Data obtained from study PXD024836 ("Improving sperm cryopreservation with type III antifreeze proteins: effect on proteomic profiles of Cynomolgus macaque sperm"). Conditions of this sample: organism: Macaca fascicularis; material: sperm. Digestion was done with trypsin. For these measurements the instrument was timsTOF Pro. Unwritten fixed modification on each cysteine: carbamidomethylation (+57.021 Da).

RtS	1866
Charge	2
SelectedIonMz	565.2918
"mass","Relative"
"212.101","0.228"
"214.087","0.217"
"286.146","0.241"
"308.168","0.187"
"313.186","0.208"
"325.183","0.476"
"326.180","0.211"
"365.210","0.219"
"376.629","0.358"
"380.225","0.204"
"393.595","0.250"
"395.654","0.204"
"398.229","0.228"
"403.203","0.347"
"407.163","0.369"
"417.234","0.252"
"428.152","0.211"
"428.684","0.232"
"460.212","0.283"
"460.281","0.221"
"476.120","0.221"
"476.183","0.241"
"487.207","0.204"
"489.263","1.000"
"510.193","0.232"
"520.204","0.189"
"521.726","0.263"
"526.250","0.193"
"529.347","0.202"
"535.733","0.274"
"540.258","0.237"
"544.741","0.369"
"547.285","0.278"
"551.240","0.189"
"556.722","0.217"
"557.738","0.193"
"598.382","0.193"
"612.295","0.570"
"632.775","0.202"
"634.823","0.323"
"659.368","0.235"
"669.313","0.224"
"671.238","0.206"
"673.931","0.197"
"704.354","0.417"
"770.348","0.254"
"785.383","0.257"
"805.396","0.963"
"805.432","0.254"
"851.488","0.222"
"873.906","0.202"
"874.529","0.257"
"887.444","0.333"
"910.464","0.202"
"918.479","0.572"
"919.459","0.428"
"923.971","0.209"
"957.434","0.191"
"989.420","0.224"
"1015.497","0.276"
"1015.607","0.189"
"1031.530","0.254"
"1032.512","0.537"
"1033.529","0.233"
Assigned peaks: 489.263 y4+; 704.354 y6+ +SQ; 805.396 y7+ +T; 403.203 y7++; 918.479 y8+ +L; 1032.512 y9+ +N; 212.101 b2+ +PN; 325.183 b3+ +L; 1015.497 y9-NH3+
Assignment: PNLTSQLNDK
Estimated confidence: near certain, 99%
Modifications: none
Molecular formula: C47H80N14O18
Monoisotopic mass: 1128.5775 Da
Precursor error: -7.5 ppm
Share of listed intensity explained: 26%
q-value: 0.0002
Observed mass: 1128.569 Da
Specificity: one end was not made by the enzyme
Residues whose order the peaks leave open: S5-Q6, L7-K10